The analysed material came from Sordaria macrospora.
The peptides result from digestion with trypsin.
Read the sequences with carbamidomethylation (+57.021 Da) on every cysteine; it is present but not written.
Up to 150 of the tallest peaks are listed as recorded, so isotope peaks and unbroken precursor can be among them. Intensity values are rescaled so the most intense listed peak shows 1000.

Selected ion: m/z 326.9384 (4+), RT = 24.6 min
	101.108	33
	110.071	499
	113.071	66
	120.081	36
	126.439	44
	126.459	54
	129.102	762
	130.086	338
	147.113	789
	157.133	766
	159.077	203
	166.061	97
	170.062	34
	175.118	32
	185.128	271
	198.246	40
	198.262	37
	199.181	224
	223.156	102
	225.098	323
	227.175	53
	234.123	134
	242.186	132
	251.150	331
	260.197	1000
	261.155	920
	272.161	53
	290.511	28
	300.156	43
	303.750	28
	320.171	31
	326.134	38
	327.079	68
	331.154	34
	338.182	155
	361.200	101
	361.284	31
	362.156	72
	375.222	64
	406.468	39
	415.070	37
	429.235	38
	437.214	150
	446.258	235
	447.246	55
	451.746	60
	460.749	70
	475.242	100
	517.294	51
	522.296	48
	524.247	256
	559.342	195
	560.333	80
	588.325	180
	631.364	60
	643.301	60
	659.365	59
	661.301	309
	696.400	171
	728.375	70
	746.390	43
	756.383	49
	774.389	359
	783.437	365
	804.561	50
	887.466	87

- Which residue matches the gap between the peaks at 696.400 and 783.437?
  Subtraction gives 87.037, which matches the residue mass of serine (S) (87.032).

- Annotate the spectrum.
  {"101.108": "imm(K)", "110.071": "imm(H)", "129.102": "y1-H2O", "130.086": "y1-NH3", "147.113": "y1", "159.077": "b2", "242.186": "y2-H2O", "260.197": "y2", "272.161": "b3", "300.156": "internal-LAD", "320.171": "internal-LHS-H2O", "338.182": "internal-LHS", "362.156": "internal-HSH", "375.222": "y3", "429.235": "y4-NH3", "437.214": "internal-HLAD", "446.258": "y4", "451.746": "y8-H2O++", "460.749": "y8++", "475.242": "internal-LHSH", "517.294": "y9++", "522.296": "b5", "559.342": "y5", "696.400": "y6", "728.375": "b7-H2O", "746.390": "b7", "783.437": "y7"}

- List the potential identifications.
  SALLHSHLADLK (confidence 0.99)

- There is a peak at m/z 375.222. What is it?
  The peak at m/z 375.222 comes from y3, that is, the last 3 residues (DLK), charge 1+.